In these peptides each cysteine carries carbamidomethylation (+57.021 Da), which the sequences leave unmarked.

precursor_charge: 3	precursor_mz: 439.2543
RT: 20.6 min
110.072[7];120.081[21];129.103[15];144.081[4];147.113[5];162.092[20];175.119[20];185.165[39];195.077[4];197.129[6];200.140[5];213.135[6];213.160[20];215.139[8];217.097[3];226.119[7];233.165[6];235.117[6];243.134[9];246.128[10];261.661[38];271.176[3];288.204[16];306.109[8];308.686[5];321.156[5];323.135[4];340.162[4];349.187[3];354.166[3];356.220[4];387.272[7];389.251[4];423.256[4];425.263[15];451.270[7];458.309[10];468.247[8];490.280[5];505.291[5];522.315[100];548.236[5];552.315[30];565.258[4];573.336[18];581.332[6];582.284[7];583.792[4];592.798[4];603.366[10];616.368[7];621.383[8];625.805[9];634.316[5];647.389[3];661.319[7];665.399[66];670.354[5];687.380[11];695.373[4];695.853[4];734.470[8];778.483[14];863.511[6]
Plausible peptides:
#1 NPQLELVPHLR: very strong, 99%
Bonds covered: 8 of 10 | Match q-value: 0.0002
Identified fragments:
y1+ +R: 175.119
y2+ +L: 288.204
y3+ +H: 425.263
y3++: 213.135
y4+ +P: 522.315
y4++: 261.661
y5+ +V: 621.383
y6+ +L: 734.470
y7+ +E: 863.511
b3+ +NPQ: 340.162
b5+ +LE: 582.284
b6+ +L: 695.373
y2-NH3+: 271.176
y4-NH3+: 505.291
y7-H2O++: 423.256
b2-NH3+: 195.077
b3-NH3+: 323.135
b5-NH3+: 565.258
LEL internal: 356.220
PQLE internal: 468.247
PQLEL internal: 581.332
imm. H: 110.072
Likely also present: VLLTIYR/2 at m/z 439.28, with b2+ 213.160, y3+ 451.270, y4+ 552.315, y5+ 665.399, y6+ 778.483

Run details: Taxonomy: Vibrio cholerae O1 biovar El Tor str. N16961. Conditions of this sample: strain: N16961; material: membrane fraction; fraction: gel band 10. Digestion enzyme: trypsin. Note that the instrument was Orbitrap Fusion Lumos.